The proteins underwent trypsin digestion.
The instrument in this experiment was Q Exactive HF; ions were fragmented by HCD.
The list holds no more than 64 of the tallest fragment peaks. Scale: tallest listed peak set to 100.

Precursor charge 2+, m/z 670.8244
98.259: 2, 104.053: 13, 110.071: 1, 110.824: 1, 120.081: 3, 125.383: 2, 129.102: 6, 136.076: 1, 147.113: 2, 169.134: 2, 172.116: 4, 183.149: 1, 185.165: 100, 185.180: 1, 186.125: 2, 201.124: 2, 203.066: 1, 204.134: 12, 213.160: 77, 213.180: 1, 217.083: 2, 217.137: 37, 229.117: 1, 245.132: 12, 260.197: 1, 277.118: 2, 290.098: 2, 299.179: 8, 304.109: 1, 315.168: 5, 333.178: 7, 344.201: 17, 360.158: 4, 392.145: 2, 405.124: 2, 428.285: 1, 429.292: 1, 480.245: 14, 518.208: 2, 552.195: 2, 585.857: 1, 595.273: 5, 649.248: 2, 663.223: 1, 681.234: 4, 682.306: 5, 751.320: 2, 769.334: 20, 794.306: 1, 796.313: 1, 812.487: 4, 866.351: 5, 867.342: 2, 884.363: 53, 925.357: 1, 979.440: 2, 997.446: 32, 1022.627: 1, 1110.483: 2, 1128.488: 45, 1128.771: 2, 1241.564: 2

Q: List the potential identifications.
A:
  VIMIDSSDFEGK [99%]

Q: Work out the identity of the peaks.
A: 185.17: a2 | 213.16: b2 | 884.36: y8 | 1128.49: y10 | 217.14: int IM-CO | 997.45: y9 | 769.33: y7 | 344.20: b3 | 480.25: y4 | 104.05: imm M | 204.13: y2 | 245.13: int IM | 333.18: y3 | 129.10: y1-H2O | 682.31: y6 | 866.35: y8-H2O | 315.17: y3-H2O | 595.27: y5 | 360.16: int MID | 120.08: imm F | 405.12: int DSSD | 147.11: y1 | 1110.48: y10-H2O | 867.34: y8-NH3 | 277.12: int FE | 290.10: int DSS | 1241.56: y11 | 751.32: y7-H2O | 979.44: y9-H2O | 201.12: int ID-CO | 186.13: y2-H2O | 392.15: int DFE | 229.12: int ID | 203.07: int DS

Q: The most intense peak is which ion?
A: m/z 185.165 is due to a2, that is, the first 2 residues (VI), charge 1+, minus CO.

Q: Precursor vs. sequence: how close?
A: Using the theoretical m/z of 670.8238, one obtains an error of +1.0 ppm.